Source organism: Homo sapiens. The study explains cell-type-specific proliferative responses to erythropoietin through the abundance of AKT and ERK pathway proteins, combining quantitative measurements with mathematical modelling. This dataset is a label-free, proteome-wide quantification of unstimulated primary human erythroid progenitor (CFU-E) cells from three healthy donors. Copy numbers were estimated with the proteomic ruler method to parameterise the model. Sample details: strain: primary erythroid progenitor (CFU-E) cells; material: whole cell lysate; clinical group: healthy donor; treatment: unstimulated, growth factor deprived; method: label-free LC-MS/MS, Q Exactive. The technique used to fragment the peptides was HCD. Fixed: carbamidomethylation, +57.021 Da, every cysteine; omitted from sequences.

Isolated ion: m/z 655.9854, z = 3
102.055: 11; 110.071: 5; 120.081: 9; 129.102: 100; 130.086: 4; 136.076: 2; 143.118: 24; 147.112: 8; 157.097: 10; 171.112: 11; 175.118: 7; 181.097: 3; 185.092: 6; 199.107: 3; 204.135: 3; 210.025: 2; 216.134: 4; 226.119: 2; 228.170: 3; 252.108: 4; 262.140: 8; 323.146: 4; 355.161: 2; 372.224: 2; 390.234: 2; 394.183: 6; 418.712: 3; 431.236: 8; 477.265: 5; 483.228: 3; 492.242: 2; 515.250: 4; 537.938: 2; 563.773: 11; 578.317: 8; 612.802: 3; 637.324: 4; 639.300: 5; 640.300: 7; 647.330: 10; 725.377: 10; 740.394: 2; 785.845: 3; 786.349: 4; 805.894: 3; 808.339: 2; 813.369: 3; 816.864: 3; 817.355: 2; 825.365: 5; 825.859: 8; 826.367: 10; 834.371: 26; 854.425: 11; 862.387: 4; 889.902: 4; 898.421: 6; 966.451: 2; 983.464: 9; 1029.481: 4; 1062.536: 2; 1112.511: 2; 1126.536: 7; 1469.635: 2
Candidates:
1) AVKPTENNEEEFTSKDK [very high, 99%]
Calculated mass: 1964.9327 Da
Protein: Eukaryotic translation initiation factor 5B (EIF5B, O60841)
Position in protein: 80-96
Taxon: Homo sapiens
Fragment annotation:
ion	m/z
y_1-H2O	129.102
y_14^2+	834.371
a_2	143.118
E immonium	102.055
b_2	171.112
y_6	725.377
y_14-NH3^2+ isotope	826.367
F immonium	120.081
y_5	578.317
y_14-NH3^2+	825.859
y_2	262.140
y_1	147.112
y_15^2+	898.421
y_4	477.265
y_14-H2O^2+	825.365
y_1-NH3	130.086
y_15-NH3^2+	889.902
y_13^2+ isotope	786.349
y_13^2+	785.845
b_8-H2O^2+	418.712
y_8-H2O^2+	483.228
y_3	390.234
b_10	1112.511
b_7	740.394
y_12	1469.635
b_9^2+	492.242
b_9-NH3	966.451
y_3-H2O	372.224